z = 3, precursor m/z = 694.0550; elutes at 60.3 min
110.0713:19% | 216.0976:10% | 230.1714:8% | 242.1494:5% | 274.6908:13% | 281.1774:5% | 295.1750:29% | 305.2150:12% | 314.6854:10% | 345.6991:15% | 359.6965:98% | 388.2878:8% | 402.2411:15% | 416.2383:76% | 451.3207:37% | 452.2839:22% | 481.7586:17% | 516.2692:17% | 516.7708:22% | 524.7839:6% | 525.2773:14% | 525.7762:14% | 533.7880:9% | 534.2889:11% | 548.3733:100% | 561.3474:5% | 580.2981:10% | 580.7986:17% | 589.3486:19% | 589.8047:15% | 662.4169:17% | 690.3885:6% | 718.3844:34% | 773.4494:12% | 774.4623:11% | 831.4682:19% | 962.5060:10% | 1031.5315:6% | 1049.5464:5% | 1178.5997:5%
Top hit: [+304.2071]-FHELMSQLQNPK[+304.2071] [high, 99%]
PTMs: a TMTpro tag on the N-terminus and a TMTpro tag on K12; Chemical formula: C81[13C]14H152N20[15N]4O25S; Calculated mass: 2079.1432 Da; Share of listed intensity explained: 83%; Order not shown by the fragments: Q7-Q9
Fragment assignments: 110.0713 = H immonium | 216.0976 = internal-SQ | 242.1494 = internal-QL | 274.6908 = y2 2+ | 295.1750 = b2 2+ | 305.2150 = cleaved tag | 359.6965 = b3 2+ | 416.2383 = b4 2+ | 451.3207 = y1 | 452.2839 = b1 | 481.7586 = b5 2+ | 516.2692 = b6-H2O 2+ | 516.7708 = b6-H2O 2+ isotope | 525.2773 = b6 2+ | 525.7762 = b6 2+ isotope | 548.3733 = y2 | 561.3474 = a2 | 580.2981 = b7-H2O 2+ | 589.3486 = b2 | 662.4169 = y3 | 690.3885 = a3 | 718.3844 = b3 | 773.4494 = y4-NH3 | 831.4682 = b4 | 962.5060 = b5 | 1031.5315 = b6-H2O | 1049.5464 = b6

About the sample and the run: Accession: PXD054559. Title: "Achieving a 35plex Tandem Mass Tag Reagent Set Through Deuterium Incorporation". Species sampled: Homo sapiens. The study extends TMTpro isobaric tagging to a 35-plex set by adding deuterium-containing reporter variants, normalising non-deuterated and deuterated channels as separate sub-plexes joined by a bridge channel. The approach was applied to compare protein expression between human cell lines and to a cysteine chemoproteomics experiment for compounds binding Pin1 cysteine-113. The sample: material: cells. Proteins were digested with trypsin. Tandem mass spectra were obtained by HCD.